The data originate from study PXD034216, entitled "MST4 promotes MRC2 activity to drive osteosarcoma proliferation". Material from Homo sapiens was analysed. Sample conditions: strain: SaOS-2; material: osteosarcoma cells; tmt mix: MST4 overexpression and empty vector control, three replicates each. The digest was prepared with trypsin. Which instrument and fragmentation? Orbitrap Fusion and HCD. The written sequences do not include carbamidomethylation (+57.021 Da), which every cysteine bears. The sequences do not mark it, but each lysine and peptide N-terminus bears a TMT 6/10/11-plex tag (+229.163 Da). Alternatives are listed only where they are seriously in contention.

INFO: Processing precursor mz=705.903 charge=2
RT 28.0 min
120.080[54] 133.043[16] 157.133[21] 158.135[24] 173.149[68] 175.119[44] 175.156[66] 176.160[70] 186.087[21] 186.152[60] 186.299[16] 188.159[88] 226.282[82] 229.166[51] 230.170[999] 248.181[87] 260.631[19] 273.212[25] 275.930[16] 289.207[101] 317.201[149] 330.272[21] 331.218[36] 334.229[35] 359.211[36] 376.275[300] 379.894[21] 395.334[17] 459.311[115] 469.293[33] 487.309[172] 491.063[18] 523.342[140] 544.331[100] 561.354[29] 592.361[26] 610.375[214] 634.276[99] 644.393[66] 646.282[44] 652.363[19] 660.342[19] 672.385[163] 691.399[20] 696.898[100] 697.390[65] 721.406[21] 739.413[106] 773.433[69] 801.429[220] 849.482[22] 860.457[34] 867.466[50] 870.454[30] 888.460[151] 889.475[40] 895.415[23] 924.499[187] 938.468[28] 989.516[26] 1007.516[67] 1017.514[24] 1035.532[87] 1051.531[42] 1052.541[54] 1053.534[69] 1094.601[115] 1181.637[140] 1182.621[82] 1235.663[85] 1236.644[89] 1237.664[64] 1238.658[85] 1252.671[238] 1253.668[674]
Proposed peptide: SQEQVSFK [0.85]
Intensity explained: 41%
Backbone bonds with an ion: 4 of 7
Source protein: Zinc finger protein 248 (ZNF248, Q8NDW4)
Position in protein: 4-11
Species: Homo sapiens
Peaks accounted for:
y1: 376.275
y2: 523.342
y3: 610.375
y7: 1094.601
b1: 317.201
b5: 801.429
b6: 888.460
b7: 1035.532
y3-H2O: 592.361
b6-H2O: 870.454
b7-H2O: 1017.514
a1: 289.207
a5: 773.433
precursor-H2O(2+): 696.898
precursor-NH3(2+): 697.390
imm(F): 120.080
whole tag: 230.170